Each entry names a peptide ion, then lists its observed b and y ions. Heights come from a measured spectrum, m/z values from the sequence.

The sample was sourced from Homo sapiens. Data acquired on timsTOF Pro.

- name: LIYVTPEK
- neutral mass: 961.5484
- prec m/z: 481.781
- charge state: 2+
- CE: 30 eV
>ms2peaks
(276.155 23) [y2]  (373.208 83) [y3]  (390.239 26) [b3]  (474.256 63) [y4]  (573.324 18) [y5]  (736.388 100) [y6]
(849.472 37) [y7]

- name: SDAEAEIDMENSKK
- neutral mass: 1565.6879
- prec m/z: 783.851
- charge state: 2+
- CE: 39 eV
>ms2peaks
(274.103 86) [b3]  (362.240 12) [y3]  (403.146 100) [b4]  (474.183 47) [b5]  (476.283 39) [y4]  (603.226 67) [b6]
(605.325 44) [y5]  (716.310 38) [b7]  (736.366 27) [y6]  (831.337 54) [b8]  (851.393 52) [y7]  (964.477 48) [y8]
(1091.420 29) [b10]  (1093.519 45) [y9]  (1164.557 30) [y10]  (1205.463 48) [b11]  (1293.599 65) [y11]  (1364.636 15) [y12]

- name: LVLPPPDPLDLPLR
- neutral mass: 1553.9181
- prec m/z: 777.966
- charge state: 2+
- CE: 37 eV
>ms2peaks
(423.297 47) [b4]  (498.340 86) [y4]  (823.504 100) [y7]  (1035.583 26) [y9]  (1132.636 27) [y10]  (1229.689 73) [y11]

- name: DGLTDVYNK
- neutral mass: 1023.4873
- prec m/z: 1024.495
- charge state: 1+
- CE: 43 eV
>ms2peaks
(261.156 52) [y2]  (387.187 93) [b4]  (424.219 72) [y3]  (502.214 63) [b5]  (523.287 100) [y4]  (601.283 91) [b6]
(638.314 82) [y5]  (739.362 68) [y6]  (764.346 57) [b7]  (878.389 49) [b8]  (909.468 93) [y8]

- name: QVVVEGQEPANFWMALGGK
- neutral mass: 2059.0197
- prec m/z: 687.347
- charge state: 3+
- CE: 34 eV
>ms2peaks
(228.134 52) [b2]  (261.156 58) [y3]  (327.203 60) [b3]  (374.240 51) [y4]  (426.271 85) [b4]  (445.277 54) [y5]
(455.236 74) [y8++]  (555.314 44) [b5]  (576.317 37) [y6]  (596.303 50) [y11++]  (612.335 30) [b6]  (740.394 40) [b7]
(762.397 36) [y7]  (869.436 32) [b8]  (909.465 60) [y8]  (966.488 55) [b9]  (1023.508 100) [y9]  (1037.526 34) [b10]
(1094.545 31) [y10]  (1191.598 37) [y11]  (1320.641 38) [y12]

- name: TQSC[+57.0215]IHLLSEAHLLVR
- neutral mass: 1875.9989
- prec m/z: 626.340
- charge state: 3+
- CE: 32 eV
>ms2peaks
(317.146 42) [b3]  (354.729 89) [y6++]  (387.271 82) [y3]  (462.767 100) [y8++]  (500.355 84) [y4]  (575.851 90) [y10++]
(590.260 50) [b5]  (637.414 76) [y5]  (644.380 91) [y11++]  (700.922 72) [y12++]  (708.452 57) [y6]  (727.319 35) [b6]
(780.938 85) [y13++]  (802.417 74) [b14++]  (824.454 90) [y14++]  (837.494 7) [y7]  (924.526 39) [y8]  (953.487 30) [b8]
(1037.610 54) [y9]

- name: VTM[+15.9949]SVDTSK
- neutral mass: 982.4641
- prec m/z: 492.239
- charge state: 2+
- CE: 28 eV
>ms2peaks
(335.193 92) [y3]  (435.191 86) [b4]  (450.219 100) [y4]  (549.288 42) [y5]  (636.320 49) [y6]  (783.355 38) [y7]
(884.403 71) [y8]

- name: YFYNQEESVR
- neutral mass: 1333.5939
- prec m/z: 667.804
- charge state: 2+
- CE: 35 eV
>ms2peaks
(274.187 4) [y2]  (311.139 4) [b2]  (361.219 14) [y3]  (474.202 7) [b3]  (490.262 15) [y4]  (588.245 7) [b4]
(619.305 34) [y5]  (716.304 5) [b5]  (747.363 47) [y6]  (845.346 3) [b6]  (861.406 50) [y7]  (974.389 4) [b7]
(1024.469 100) [y8]  (1171.538 15) [y9]

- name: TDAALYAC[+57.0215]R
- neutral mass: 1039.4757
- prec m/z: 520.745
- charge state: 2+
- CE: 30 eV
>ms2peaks
(288.119 42) [b3]  (359.156 41) [b4]  (406.187 57) [y3]  (569.250 43) [y4]  (682.334 100) [y5]  (753.371 40) [y6]
(824.408 45) [y7]  (939.435 40) [y8]

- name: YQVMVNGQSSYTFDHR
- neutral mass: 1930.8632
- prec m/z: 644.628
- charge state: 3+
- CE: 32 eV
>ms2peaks
(292.129 20) [b2]  (312.178 59) [y2]  (338.164 37) [y5++]  (391.198 13) [b3]  (427.205 28) [y3]  (506.728 25) [y8++]
(522.238 30) [b4]  (574.273 48) [y4]  (599.268 36) [y10++]  (621.307 19) [b5]  (656.289 100) [y11++]  (675.321 63) [y5]
(705.823 67) [y12++]  (735.349 28) [b6]  (771.344 33) [y13++]  (792.371 25) [b7]  (820.878 48) [y14++]  (838.384 82) [y6]
(879.383 25) [b15++]  (920.429 17) [b8]  (925.416 73) [y7]  (1012.448 99) [y8]  (1094.494 22) [b10]  (1140.507 26) [y9]
(1197.528 40) [y10]  (1311.571 69) [y11]  (1410.640 3) [y12]

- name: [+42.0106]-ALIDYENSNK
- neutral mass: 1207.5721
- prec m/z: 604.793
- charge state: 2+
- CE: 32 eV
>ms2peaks
(261.156 31) [y2]  (348.188 27) [y3]  (462.231 27) [y4]  (591.273 43) [y5]  (861.399 100) [b7]  (948.431 94) [b8]
(1095.532 4) [y9]

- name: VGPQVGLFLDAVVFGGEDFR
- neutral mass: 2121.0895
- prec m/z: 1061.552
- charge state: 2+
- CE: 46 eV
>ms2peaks
(382.208 77) [b4]  (481.277 61) [b5]  (538.298 78) [b6]  (566.257 48) [y4]  (623.278 72) [y5]  (651.382 63) [b7]
(680.300 54) [y6]  (798.451 39) [b8]  (827.368 66) [y7]  (911.535 100) [b9]  (926.437 56) [y8]  (1025.505 73) [y9]
(1026.562 66) [b10]  (1096.542 58) [y10]  (1097.599 19) [b11]  (1196.667 34) [b12]  (1211.569 37) [y11]  (1295.736 39) [b13]
(1324.653 84) [y12]

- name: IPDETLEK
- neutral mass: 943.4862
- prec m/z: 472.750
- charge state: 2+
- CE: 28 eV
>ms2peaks
(389.239 99) [y3]  (490.287 87) [y4]  (556.261 100) [b5]  (619.330 92) [y5]  (734.357 90) [y6]  (798.388 61) [b7]
(831.409 62) [y7]